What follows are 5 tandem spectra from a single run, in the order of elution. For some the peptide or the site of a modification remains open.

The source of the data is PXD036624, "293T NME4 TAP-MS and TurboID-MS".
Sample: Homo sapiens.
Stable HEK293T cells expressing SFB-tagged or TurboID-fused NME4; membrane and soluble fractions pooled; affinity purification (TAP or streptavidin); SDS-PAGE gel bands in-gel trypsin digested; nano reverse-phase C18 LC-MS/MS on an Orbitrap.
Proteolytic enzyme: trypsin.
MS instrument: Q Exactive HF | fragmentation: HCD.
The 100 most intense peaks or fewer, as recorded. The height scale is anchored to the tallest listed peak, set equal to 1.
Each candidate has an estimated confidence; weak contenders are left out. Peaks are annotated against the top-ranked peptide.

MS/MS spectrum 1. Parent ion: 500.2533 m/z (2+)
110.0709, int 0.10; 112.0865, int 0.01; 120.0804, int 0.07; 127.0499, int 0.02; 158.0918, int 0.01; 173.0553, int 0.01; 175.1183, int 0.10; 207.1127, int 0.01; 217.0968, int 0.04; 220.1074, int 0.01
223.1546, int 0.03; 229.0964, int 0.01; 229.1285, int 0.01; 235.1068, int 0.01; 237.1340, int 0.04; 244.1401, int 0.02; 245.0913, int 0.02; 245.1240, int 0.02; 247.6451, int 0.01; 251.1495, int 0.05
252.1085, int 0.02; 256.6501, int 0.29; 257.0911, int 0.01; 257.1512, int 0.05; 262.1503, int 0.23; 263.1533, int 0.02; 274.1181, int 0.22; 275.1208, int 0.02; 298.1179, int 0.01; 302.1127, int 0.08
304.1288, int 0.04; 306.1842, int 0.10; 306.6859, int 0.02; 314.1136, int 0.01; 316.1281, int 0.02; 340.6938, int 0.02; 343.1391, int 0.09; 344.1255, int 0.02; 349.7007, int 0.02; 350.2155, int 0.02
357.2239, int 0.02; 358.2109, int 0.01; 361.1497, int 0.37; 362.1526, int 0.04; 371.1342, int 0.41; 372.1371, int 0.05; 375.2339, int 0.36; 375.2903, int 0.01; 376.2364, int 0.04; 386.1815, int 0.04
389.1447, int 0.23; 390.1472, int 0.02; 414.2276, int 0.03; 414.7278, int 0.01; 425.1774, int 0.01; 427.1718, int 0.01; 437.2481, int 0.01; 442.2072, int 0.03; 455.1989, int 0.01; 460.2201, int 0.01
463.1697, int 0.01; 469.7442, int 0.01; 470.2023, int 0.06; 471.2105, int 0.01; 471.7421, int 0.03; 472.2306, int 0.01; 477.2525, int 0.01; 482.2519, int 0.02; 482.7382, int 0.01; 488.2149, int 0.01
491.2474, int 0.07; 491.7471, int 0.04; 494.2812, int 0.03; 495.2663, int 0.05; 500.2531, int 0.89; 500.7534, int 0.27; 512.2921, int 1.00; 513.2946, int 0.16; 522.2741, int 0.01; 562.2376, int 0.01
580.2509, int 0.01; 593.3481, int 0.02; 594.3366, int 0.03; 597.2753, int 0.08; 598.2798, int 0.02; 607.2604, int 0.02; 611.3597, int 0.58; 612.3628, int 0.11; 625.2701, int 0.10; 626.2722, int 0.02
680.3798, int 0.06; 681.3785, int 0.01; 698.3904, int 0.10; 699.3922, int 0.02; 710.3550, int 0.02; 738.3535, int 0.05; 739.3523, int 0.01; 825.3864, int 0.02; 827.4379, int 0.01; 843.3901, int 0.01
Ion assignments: no ion series assigned
Suggested sequence: no peptide assigned

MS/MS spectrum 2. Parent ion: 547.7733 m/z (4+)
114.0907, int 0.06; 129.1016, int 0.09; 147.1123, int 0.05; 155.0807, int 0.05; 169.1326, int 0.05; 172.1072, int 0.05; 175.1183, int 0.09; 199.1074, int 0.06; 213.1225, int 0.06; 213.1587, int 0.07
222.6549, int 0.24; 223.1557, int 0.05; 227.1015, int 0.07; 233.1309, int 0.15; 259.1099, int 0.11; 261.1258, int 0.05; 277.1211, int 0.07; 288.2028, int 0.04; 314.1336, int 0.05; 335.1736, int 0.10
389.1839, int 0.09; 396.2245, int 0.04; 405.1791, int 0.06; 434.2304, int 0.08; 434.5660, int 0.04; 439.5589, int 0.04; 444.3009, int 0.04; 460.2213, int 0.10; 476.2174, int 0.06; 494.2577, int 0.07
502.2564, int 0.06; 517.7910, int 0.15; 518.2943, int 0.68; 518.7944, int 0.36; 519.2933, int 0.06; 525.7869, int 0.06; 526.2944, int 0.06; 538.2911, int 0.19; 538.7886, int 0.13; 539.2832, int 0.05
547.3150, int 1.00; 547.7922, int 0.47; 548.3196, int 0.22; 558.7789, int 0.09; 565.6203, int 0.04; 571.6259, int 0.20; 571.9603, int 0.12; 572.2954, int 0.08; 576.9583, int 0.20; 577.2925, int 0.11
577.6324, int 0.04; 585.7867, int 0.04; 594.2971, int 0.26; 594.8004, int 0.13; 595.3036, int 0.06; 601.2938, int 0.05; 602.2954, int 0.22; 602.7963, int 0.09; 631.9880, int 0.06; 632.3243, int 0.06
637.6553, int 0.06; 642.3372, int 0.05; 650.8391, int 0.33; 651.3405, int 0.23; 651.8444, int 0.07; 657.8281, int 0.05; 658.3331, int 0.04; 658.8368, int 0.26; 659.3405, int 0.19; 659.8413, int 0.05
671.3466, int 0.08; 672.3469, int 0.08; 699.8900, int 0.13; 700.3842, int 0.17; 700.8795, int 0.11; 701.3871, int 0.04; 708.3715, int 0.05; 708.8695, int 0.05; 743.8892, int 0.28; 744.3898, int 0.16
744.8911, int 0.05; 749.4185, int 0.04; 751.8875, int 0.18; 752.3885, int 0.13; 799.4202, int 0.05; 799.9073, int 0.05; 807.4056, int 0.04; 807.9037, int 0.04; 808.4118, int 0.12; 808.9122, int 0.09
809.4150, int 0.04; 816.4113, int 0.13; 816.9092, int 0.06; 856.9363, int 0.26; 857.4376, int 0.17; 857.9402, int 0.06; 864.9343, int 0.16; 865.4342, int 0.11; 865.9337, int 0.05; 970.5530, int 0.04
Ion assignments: 175.12 is y1; 444.30 is y3; 222.65 is y3²⁺; 502.26 is y7²⁺; 335.17 is y7³⁺; 602.30 is y9²⁺; 658.84 is y10²⁺; 439.56 is y10³⁺; 708.37 is y11²⁺; 751.89 is y12²⁺; 816.41 is y13²⁺; 864.93 is y14²⁺; 576.96 is y14³⁺; 261.13 is b2; 389.18 is b3; 460.22 is b4; 807.41 is y13-H2O²⁺; 396.22 is b4-CH4SO; 808.41 is b8-CH4SO; 233.13 is a2; 314.13 is int PES; 223.16 is y3²⁺ 13C; 577.29 is y14³⁺ 13C; 577.63 is y14³⁺ 13C2; 602.80 is y9²⁺ 13C; 659.34 is y10²⁺ 13C; 659.84 is y10²⁺ 13C2; 708.87 is y11²⁺ 13C; 752.39 is y12²⁺ 13C; 807.90 is y13-H2O²⁺ 13C; 809.42 is b8-CH4SO 13C; 816.91 is y13²⁺ 13C; 865.43 is y14²⁺ 13C; 865.93 is y14²⁺ 13C2
Suggested sequence: M[+15.9949]LQAPESVLAEH[+15.9949]YQDLRR
Posterior probability: 0.40
Lower-ranked matches: M[+15.9949]LQAP[+15.9949]ESVLAEHYQDLRR 0.25; something else 0.35

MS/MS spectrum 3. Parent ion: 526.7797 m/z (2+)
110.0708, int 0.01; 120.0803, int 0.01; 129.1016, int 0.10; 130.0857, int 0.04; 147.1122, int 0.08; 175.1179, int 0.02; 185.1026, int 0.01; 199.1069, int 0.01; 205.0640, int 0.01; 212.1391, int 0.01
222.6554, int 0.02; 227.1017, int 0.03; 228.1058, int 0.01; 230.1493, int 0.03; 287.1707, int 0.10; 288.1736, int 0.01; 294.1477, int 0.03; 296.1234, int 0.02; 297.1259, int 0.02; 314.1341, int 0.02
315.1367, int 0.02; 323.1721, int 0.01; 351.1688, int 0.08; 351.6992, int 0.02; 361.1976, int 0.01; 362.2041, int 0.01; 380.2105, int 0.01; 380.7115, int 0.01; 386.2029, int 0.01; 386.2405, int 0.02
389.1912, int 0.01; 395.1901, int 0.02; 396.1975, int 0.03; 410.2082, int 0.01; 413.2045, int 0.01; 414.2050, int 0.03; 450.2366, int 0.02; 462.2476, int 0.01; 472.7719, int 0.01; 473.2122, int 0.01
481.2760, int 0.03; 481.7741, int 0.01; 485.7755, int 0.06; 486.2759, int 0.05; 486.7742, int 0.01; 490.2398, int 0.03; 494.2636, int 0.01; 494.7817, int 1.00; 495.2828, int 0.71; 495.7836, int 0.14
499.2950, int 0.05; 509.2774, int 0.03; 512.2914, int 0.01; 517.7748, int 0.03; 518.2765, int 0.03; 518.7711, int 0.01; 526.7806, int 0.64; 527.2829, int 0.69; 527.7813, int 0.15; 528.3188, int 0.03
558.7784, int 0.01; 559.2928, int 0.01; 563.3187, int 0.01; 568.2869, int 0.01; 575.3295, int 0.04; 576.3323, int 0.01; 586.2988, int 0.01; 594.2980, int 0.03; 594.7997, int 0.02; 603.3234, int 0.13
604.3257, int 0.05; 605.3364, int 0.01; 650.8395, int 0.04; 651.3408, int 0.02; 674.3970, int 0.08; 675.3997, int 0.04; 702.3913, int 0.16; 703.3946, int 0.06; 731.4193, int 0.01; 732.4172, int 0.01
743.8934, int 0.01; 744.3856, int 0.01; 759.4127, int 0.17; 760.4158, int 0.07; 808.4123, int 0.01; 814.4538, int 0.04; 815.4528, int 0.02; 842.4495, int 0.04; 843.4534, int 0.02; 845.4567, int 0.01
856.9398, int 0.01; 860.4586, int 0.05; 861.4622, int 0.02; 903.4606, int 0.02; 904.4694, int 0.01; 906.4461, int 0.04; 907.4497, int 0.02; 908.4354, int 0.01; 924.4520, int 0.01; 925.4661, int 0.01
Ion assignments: 147.11 is y1; 294.15 is y2; 351.17 is y3; 450.24 is y4; 563.32 is y5; 185.10 is b1; 389.19 is b3; 490.24 is b4; 603.32 is b5; 702.39 is b6; 351.70 is b6²⁺; 759.41 is b7; 380.21 is b7²⁺; 906.45 is b8; 129.10 is y1-H2O; 130.09 is y1-NH3; 230.15 is y2-CH4SO; 287.17 is y3-CH4SO; 386.24 is y4-CH4SO; 473.21 is b4-NH3; 586.30 is b5-NH3; 842.45 is b8-CH4SO; 361.20 is a3; 462.25 is a4; 575.33 is a5; 674.40 is a6; 731.42 is a7; 494.78 is prec-CH4SO²⁺; 517.77 is prec-H2O²⁺; 526.78 is prec²⁺; 362.20 is int FTL; 120.08 is imm. F; 288.17 is y3-CH4SO 13C; 380.71 is b7²⁺ 13C; 495.28 is prec-CH4SO²⁺ 13C; 495.78 is prec-CH4SO²⁺ 13C2; 518.28 is prec-H2O²⁺ 13C; 527.28 is prec²⁺ 13C; 527.78 is prec²⁺ 13C2; 576.33 is a5 13C; 604.33 is b5 13C; 675.40 is a6 13C; 703.39 is b6 13C; 732.42 is a7 13C; 760.42 is b7 13C; 843.45 is b8-CH4SO 13C; 907.45 is b8 13C
Suggested sequence: [+27.9949]-RGFTLVGM[+15.9949]K
Posterior probability: 0.45
Lower-ranked matches: RGFT[+27.9949]LVGM[+15.9949]K 0.30; something else 0.25

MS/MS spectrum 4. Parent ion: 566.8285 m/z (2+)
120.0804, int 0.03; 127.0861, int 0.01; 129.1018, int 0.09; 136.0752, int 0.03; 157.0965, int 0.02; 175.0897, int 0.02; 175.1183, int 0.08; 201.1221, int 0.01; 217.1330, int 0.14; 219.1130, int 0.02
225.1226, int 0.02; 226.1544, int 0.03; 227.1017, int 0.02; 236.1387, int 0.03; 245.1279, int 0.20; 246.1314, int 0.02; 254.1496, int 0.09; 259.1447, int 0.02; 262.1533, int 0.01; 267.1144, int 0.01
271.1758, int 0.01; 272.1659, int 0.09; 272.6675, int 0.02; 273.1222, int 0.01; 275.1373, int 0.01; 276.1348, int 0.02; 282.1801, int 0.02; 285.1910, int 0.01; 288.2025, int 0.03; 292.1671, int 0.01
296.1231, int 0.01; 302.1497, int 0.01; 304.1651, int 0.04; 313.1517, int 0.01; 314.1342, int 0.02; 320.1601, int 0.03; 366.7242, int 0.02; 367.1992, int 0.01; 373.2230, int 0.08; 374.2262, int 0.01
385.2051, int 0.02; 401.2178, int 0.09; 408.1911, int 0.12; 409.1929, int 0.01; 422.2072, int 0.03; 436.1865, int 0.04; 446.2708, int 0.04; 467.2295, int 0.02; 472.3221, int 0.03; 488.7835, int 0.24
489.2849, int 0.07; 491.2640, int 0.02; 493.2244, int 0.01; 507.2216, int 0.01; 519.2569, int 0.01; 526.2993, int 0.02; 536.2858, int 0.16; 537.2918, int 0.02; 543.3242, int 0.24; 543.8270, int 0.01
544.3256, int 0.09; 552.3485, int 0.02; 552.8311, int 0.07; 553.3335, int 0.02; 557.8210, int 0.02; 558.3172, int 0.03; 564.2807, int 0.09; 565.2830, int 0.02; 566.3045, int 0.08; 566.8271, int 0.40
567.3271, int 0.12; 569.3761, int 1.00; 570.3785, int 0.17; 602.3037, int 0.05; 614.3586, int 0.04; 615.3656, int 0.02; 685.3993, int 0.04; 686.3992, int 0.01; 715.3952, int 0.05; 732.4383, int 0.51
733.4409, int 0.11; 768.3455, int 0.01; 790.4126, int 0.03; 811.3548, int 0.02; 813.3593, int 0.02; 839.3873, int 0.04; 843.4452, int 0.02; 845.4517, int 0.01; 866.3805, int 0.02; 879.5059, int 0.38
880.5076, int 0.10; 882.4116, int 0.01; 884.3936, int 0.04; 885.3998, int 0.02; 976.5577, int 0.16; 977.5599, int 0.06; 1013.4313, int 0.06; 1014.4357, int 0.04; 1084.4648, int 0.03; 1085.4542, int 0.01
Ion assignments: 175.12 is y1; 288.20 is y2; 472.32 is y4; 569.38 is y5; 285.19 is y5²⁺; 732.44 is y6; 366.72 is y6²⁺; 879.51 is y7; 976.56 is y8; 488.78 is y8²⁺; 254.15 is b2; 401.22 is b3; 564.28 is b4; 845.45 is b7; 271.18 is y2-NH3; 552.35 is y5-NH3; 236.14 is b2-H2O; 129.10 is a1; 226.15 is a2; 373.22 is a3; 536.29 is a4; 557.82 is prec-H2O²⁺; 558.32 is prec-NH3²⁺; 566.83 is prec²⁺; 217.13 is int PF-CO; 245.13 is int PF; 282.18 is int PAL; 408.19 is int PFY; 120.08 is imm. F; 136.08 is imm. Y; 246.13 is int PF 13C; 374.23 is a3 13C; 409.19 is int PFY 13C; 489.28 is y8²⁺ 13C; 537.29 is a4 13C; 565.28 is b4 13C; 567.33 is prec²⁺ 13C; 570.38 is y5 13C; 733.44 is y6 13C; 880.51 is y7 13C; 977.56 is y8 13C
Suggested sequence: K[+27.9949]PFYPALIR
Posterior probability: 0.65
Lower-ranked matches: [+27.9949]-KPFYPALIR 0.25

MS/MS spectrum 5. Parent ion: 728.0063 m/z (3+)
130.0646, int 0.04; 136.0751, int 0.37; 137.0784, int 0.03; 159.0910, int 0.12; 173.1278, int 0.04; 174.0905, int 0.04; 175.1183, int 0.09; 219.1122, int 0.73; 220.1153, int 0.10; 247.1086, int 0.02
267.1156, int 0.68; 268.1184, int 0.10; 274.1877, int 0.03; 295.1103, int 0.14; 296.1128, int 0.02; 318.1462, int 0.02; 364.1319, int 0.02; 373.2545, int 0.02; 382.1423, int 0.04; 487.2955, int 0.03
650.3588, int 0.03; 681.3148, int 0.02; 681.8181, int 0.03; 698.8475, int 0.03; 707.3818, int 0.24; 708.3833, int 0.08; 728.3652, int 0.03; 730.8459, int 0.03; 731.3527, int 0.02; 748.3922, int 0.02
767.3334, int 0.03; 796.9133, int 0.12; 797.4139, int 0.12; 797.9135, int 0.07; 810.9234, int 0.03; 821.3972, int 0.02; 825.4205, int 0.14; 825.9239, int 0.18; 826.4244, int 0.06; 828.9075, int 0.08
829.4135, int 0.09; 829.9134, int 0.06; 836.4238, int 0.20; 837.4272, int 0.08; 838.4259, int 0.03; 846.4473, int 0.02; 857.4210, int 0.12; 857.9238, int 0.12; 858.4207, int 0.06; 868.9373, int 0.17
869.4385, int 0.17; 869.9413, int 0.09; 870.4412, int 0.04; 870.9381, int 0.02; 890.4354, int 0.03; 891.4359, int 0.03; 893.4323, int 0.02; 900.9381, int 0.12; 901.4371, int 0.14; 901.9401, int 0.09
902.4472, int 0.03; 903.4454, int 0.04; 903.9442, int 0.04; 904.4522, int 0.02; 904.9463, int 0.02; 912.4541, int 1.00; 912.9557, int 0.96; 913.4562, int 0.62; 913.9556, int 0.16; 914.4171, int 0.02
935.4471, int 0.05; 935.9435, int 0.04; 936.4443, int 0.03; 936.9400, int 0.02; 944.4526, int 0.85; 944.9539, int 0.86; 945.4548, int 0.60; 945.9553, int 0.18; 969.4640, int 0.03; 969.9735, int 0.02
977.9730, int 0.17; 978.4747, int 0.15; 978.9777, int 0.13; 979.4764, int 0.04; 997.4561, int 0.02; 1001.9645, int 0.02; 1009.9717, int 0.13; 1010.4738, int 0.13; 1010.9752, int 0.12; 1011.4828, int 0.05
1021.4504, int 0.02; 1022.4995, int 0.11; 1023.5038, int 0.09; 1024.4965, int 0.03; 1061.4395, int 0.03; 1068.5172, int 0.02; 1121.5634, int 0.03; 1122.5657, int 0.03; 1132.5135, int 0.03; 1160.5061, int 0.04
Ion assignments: no ion series assigned
Suggested sequence: no confident match